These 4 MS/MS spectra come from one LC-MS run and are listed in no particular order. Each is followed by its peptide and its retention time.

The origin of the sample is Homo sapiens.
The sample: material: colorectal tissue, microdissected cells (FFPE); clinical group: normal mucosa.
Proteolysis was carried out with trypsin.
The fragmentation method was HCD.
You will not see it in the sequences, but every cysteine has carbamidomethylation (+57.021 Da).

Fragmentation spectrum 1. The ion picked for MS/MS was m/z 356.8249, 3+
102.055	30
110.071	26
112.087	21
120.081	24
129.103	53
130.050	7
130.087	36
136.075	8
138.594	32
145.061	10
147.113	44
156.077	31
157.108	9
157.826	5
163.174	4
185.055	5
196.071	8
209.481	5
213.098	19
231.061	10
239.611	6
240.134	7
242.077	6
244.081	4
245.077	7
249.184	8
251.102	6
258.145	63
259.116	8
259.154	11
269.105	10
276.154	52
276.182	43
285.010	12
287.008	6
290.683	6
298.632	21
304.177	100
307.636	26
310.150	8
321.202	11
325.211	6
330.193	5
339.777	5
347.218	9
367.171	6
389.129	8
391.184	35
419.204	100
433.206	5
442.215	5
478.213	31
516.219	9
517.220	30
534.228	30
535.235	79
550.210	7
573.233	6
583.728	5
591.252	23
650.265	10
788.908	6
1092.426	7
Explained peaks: 419.204 -> b3; 304.177 -> b2; 535.235 -> y5; 258.145 -> y2-H2O; 129.103 -> y1-H2O; 276.154 -> y2; 147.113 -> y1; 276.182 -> a2; 130.087 -> y1-NH3; 391.184 -> y3; 478.213 -> y4; 534.228 -> b4; 517.220 -> y5-H2O; 102.055 -> Imm-E; 120.081 -> Imm-F; 591.252 -> b5; 112.087 -> Imm-R-NH3; 650.265 -> y6; 231.061 -> internal N[Deamidated]D; 145.061 -> internal GS; 516.219 -> b4-H2O; 389.129 -> internal GSDE; 259.116 -> y5-H2O(2+); 245.077 -> internal DE; 573.233 -> b5-H2O; 239.611 -> y4(2+)
Ranked matches:
  RFN[Deamidated]DGSDEK (prob. 99%)
Recorded at 17.4 min

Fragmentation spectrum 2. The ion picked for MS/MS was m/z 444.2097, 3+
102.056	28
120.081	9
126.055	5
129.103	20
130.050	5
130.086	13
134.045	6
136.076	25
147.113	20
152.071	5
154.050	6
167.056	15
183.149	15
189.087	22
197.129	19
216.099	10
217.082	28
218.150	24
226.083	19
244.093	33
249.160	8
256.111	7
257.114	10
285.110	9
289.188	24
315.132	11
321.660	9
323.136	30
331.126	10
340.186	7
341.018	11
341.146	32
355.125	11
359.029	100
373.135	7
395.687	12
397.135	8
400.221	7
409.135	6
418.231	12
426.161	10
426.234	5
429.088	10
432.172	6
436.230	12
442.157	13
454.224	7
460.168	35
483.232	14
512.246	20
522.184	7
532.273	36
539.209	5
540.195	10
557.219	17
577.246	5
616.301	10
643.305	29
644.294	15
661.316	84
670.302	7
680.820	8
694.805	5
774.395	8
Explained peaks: 661.316 -> y6; 532.273 -> y5; 460.168 -> b4; 244.093 -> internal EN; 341.146 -> internal NEP; 323.136 -> internal NEP-H2O; 643.305 -> y6-H2O; 217.082 -> b2; 102.056 -> Imm-E; 289.188 -> y3; 218.150 -> y2; 189.087 -> a2; 147.113 -> y1; 129.103 -> y1-H2O; 226.083 -> internal EN-H2O; 557.219 -> b5; 644.294 -> y6-NH3; 442.157 -> b4-H2O; 130.086 -> y1-NH3; 418.231 -> y4; 436.230 -> y8(2+); 315.132 -> internal NEA; 355.125 -> internal ENE-H2O; 540.195 -> b5-NH3; 216.099 -> internal EN-CO; 331.126 -> b3; 774.395 -> y7; 670.302 -> b6; 373.135 -> internal ENE; 400.221 -> y4-H2O; 340.186 -> internal EPI; 432.172 -> a4; 539.209 -> b5-H2O
Ranked matches:
  SENEPIENEAAK (prob. 99%)
Recorded at 40.8 min

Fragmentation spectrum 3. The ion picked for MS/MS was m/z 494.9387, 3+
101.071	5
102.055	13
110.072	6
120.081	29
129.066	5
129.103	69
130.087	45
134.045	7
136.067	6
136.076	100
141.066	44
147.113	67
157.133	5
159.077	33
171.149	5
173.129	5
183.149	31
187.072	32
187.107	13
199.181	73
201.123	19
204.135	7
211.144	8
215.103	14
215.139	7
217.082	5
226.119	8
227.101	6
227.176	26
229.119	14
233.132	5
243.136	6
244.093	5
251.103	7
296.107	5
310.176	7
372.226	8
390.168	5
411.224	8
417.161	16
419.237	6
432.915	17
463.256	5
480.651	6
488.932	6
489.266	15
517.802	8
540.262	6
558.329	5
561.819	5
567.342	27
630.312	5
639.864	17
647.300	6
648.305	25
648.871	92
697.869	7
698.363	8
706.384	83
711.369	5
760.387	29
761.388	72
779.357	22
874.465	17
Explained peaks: 136.076 -> Imm-Y; 648.871 -> y10(2+); 706.384 -> y11(2+); 129.103 -> y1-H2O; 147.113 -> y1; 130.087 -> y1-NH3; 159.077 -> a2; 187.072 -> b2; 567.342 -> y9(2+); 639.864 -> y10-H2O(2+); 432.915 -> y10(3+); 489.266 -> precursor-NH3(3+); 102.055 -> Imm-E; 517.802 -> y8(2+); 411.224 -> y3; 697.869 -> y11-NH3(2+); 310.176 -> y2; 215.139 -> internal LE-CO; 488.932 -> precursor-H2O(3+); 540.262 -> y4; 243.136 -> internal LE; 558.329 -> y9-H2O(2+)
Ranked matches:
  ADYVRPKLETYK (prob. 99%)
Recorded at 68.0 min

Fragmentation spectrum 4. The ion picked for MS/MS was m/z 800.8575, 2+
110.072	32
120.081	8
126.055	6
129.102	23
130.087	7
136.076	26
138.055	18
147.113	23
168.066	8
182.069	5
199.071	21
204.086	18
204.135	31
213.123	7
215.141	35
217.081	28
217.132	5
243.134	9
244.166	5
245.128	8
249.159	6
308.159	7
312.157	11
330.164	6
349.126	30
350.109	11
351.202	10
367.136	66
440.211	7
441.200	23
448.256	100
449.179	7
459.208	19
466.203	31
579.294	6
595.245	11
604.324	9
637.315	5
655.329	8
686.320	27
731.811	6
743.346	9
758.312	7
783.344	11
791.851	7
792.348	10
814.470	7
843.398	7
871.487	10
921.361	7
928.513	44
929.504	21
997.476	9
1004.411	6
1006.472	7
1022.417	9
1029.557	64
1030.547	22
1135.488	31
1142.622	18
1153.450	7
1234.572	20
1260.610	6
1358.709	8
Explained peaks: 448.256 -> y4; 367.136 -> b3; 110.072 -> Imm-H; 466.203 -> b4; 204.135 -> y2; 349.126 -> b3-H2O; 686.320 -> y11(2+); 136.076 -> Imm-Y; 147.113 -> y1; 129.102 -> y1-H2O; 1234.572 -> y10; 595.245 -> b5; 350.109 -> b3-NH3; 351.202 -> y3; 792.348 -> precursor-NH3(2+); 1022.417 -> b8; 743.346 -> y12(2+); 120.081 -> Imm-F; 245.128 -> internal PF; 130.087 -> y1-NH3; 1006.472 -> y8; 758.312 -> b6; 921.361 -> b7; 449.179 -> b4-NH3; 843.398 -> y7; 1153.450 -> b9; 791.851 -> precursor-H2O(2+); 579.294 -> y5; 1004.411 -> b8-H2O; 217.132 -> internal PF-CO
Ranked matches:
  DNHVEYYTMPFGK (prob. 99%)
Recorded at 125.4 min